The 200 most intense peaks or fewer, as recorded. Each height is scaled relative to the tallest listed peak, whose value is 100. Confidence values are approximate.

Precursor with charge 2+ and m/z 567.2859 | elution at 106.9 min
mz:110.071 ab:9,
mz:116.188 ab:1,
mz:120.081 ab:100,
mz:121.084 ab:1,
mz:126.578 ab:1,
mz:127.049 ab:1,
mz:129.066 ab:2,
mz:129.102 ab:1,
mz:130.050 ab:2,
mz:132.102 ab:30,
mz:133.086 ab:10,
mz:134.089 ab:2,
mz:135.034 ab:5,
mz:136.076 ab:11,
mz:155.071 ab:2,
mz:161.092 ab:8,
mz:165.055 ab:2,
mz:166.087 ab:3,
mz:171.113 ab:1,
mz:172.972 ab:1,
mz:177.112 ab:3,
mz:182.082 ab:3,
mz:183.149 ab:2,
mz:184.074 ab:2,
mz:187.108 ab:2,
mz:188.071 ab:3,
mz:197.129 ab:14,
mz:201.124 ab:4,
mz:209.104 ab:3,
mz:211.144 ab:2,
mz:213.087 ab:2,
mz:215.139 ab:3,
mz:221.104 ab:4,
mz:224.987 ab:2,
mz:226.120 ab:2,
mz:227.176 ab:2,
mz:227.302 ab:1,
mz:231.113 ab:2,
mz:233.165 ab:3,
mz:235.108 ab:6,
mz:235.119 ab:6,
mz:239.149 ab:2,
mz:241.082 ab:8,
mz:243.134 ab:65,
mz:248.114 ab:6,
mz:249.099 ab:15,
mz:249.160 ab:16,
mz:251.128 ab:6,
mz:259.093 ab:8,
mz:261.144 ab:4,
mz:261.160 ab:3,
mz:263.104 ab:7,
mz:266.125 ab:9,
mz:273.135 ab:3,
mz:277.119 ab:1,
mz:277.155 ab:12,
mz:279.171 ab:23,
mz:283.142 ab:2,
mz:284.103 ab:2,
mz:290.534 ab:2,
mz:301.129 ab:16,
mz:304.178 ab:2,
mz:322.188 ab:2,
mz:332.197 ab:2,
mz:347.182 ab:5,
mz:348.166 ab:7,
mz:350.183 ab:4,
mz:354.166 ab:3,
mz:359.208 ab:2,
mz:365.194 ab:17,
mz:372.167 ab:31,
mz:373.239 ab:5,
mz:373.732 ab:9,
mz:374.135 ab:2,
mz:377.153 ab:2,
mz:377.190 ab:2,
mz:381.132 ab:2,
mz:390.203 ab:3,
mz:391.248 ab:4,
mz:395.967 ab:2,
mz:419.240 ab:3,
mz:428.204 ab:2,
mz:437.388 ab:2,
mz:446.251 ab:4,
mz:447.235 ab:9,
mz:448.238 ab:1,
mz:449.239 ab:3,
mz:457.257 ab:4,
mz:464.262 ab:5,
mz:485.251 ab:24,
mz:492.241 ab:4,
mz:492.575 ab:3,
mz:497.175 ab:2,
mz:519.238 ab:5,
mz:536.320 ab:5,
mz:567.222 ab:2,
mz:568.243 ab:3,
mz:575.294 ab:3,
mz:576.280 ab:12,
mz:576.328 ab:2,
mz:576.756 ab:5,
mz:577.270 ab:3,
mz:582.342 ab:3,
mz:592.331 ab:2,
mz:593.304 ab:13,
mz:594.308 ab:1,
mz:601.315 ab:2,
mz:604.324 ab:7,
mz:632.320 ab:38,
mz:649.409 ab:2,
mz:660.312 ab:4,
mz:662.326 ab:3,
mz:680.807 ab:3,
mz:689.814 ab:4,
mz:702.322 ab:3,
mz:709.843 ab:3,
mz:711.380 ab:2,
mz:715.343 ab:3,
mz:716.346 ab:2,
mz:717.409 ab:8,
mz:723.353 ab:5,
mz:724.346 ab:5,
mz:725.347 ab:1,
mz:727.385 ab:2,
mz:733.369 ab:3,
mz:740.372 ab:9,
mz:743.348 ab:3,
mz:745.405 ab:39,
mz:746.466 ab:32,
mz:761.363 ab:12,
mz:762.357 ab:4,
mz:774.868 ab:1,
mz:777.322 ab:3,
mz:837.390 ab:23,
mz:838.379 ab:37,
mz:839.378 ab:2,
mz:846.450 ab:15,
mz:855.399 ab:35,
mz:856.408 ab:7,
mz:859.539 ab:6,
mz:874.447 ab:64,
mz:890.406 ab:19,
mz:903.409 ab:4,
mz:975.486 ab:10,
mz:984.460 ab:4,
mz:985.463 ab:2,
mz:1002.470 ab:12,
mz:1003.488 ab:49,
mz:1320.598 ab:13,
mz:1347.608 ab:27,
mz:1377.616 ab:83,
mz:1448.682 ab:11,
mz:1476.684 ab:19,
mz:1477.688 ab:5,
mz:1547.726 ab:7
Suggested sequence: QHVVEFDFL, probability 0.99
Modifications: none | Elemental formula: C54H76N12O15 | Theoretical neutral mass: 1132.5553 Da | Error: +1.7 ppm | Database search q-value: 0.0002 | Protein match: DNA topoisomerase I, mitochondrial (TOP1MT, Q969P6) | Residues: 358-366 | Residues whose order the peaks leave open: Q1-H2
Fragment matches: immonium H = 110.071 | immonium F = 120.081 | immonium F M+1 = 121.084 | y1 = 132.102 | b2-H2O = 248.114 | b2-NH3 = 249.099 | y2-H2O = 261.160 | b2 = 266.125 | y2 = 279.171 | b3-H2O = 347.182 | b3-NH3 = 348.166 | b3 = 365.194 | b7 2+ = 428.204 | b4-H2O = 446.251 | b4-NH3 = 447.235 | b4-NH3 M+1 = 448.238 | b4 = 464.262 | b5-H2O = 575.294 | b5-NH3 = 576.280 | b5 = 593.304 | b5 M+1 = 594.308 | b6-NH3 = 723.353 | b6 = 740.372 | b7-H2O = 837.390 | b7-NH3 = 838.379 | b7-NH3 M+1 = 839.378 | b7 = 855.399 | b7 M+1 = 856.408 | b8-H2O = 984.460 | b8-H2O M+1 = 985.463 | b8 = 1002.470

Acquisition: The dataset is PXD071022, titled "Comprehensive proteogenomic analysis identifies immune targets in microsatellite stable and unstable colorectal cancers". Sample origin: Homo sapiens. The sample: material: primary tumor tissue (colon); clinical group: colorectal adenocarcinoma; extract: HLA class I peptides (W6/32 immunoprecipitation). The analysis was done without digesting the sample with a protease. MS instrument: Orbitrap Ascend.